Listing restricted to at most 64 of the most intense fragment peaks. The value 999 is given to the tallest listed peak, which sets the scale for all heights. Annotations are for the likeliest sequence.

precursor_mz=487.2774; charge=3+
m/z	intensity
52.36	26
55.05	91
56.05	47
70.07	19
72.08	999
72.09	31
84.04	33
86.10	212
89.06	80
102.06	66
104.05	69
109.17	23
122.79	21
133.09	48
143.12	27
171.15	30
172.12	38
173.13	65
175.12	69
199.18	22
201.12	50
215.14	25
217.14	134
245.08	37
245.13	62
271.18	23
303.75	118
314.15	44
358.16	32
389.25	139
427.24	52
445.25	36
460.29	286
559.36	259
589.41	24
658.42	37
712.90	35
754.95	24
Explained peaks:
72.08,imm. V
84.04,imm. E-H2O
86.10,imm. L/I
102.06,imm. E
104.05,imm. M
173.13,LS-CO internal
175.12,y1+
201.12,LS internal
215.14,TI internal
217.14,a2+
245.08,DE internal
245.13,b2+
271.18,y2-NH3+
314.15,b3-H2O+
358.16,LDE internal
389.25,y3+
427.24,b4-H2O+
445.25,b4+
460.29,y4+
559.36,y5+
658.42,y6+
Proposed sequence: MLSILDEVVATIR (0.99)
Elemental formula: C64H114N16O20S
Calculated monoisotopic mass: 1458.8116 Da
Precursor mass error: -0.8 ppm
Intensity explained: 79%
Backbone bonds with an ion: 7 of 12
Protein match: DNA topoisomerase 4 subunit A (parC, A0ABN9YJ13)
Position in protein: 382-394
Organism: Fructobacillus tropaeoli
Observed mass: 1458.810 Da

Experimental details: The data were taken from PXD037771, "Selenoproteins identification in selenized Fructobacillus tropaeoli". Sampled organism(s): Fructobacillus tropaeoli. The sample: strain: CRL 2034; material: cell-free extract; medium: MRSf; time: 24 h growth; extract: size-exclusion chromatography selenium peak fraction, trypsin digest. Peptides were generated by digestion with trypsin. The instrument was Q Exactive HF, and the fragmentation method was HCD.